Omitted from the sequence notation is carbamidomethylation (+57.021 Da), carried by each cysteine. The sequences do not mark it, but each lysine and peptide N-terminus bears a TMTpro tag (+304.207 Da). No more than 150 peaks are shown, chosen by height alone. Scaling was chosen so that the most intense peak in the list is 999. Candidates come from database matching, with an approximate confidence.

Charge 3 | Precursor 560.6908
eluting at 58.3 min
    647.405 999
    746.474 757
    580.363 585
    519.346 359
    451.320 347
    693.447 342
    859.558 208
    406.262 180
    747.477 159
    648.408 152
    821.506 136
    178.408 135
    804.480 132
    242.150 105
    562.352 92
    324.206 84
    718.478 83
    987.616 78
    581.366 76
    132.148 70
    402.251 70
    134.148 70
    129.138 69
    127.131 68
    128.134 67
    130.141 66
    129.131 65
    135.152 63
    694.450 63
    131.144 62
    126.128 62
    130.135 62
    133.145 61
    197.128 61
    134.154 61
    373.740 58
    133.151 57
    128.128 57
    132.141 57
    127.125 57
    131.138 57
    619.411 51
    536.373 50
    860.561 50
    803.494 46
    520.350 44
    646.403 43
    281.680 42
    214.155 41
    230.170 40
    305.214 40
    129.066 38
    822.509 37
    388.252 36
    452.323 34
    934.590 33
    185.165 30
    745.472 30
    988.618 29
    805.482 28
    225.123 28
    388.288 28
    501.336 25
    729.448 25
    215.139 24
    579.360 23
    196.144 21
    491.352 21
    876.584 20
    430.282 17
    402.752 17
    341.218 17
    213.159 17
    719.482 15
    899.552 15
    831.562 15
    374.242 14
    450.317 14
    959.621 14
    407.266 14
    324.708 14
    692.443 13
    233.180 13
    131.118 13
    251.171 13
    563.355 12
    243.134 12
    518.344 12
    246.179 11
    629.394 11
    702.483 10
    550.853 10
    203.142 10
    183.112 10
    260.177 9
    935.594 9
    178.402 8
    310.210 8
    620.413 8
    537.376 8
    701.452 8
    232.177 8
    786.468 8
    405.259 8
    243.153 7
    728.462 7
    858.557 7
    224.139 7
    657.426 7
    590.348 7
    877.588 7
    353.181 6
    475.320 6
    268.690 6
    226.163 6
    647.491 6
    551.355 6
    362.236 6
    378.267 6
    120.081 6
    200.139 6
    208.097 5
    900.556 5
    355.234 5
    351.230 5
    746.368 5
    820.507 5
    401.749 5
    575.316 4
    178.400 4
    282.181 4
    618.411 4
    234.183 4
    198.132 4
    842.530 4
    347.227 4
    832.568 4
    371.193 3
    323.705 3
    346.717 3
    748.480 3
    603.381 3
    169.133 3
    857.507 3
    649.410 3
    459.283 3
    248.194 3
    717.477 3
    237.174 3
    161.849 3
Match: TIQVLQIEK
Probability correct: 99%
Modified residues: only the fixed ones | Mass error: +1.6 ppm | Bond coverage: 8 of 8 | Species: Homo sapiens | Neutral mass: 1679.051 Da | Stretches of unproven order: none
Assigned peaks:
647.41 b_3
746.47 b_4
580.36 y_2
519.35 b_2
451.32 y_1
693.45 y_3
859.56 b_5
406.26 b_1
747.48 b_4 isotope
648.41 b_3 isotope
821.51 y_4
804.48 y_4-NH3
242.15 int IQ
562.35 y_2-H2O
718.48 a_4
987.62 b_6
581.37 y_2 isotope
132.15 tag reporter
402.25 y_4-H2O^2+
134.15 tag reporter
129.14 tag reporter
127.13 tag reporter
128.13 tag reporter
130.14 tag reporter
129.13 tag reporter
135.15 tag reporter
694.45 y_3 isotope
131.14 tag reporter
126.13 tag reporter
130.14 tag reporter
133.15 tag reporter
134.15 tag reporter
133.15 tag reporter
128.13 tag reporter
132.14 tag reporter
127.13 tag reporter
131.14 tag reporter
619.41 a_3
860.56 b_5 isotope
803.49 y_4-H2O
520.35 b_2 isotope
281.68 y_2-H2O^2+
214.16 int IQ-CO
305.21 intact tag
822.51 y_4 isotope
452.32 y_1 isotope
934.59 y_5
185.17 int VL-CO
988.62 b_6 isotope
805.48 y_4-NH3 isotope
225.12 int IE-H2O
501.34 b_2-H2O
729.45 b_4-NH3
215.14 int IE-CO
491.35 a_2
402.75 y_4-H2O^2+ isotope
341.22 int IQV
213.16 int VL
719.48 a_4 isotope
831.56 a_5
959.62 a_6
407.27 b_1 isotope
563.36 y_2-H2O isotope
243.13 int IE
629.39 b_3-H2O
935.59 y_5 isotope
620.41 a_3 isotope
243.15 int IQ isotope
728.46 b_4-H2O
353.18 int QIE-H2O
226.16 y_1^2+
378.27 a_1
355.23 int LQI
282.18 y_2-H2O^2+ isotope
842.53 b_5-NH3
347.23 y_3^2+
832.57 a_5 isotope
371.19 int QIE
748.48 b_4 2nd isotope
649.41 b_3 2nd isotope
459.28 y_5-NH3^2+

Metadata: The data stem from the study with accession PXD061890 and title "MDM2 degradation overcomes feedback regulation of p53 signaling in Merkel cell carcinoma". Organism(s): Homo sapiens. Protease used: trypsin. Instrument = Orbitrap Fusion Lumos; fragmentation = HCD.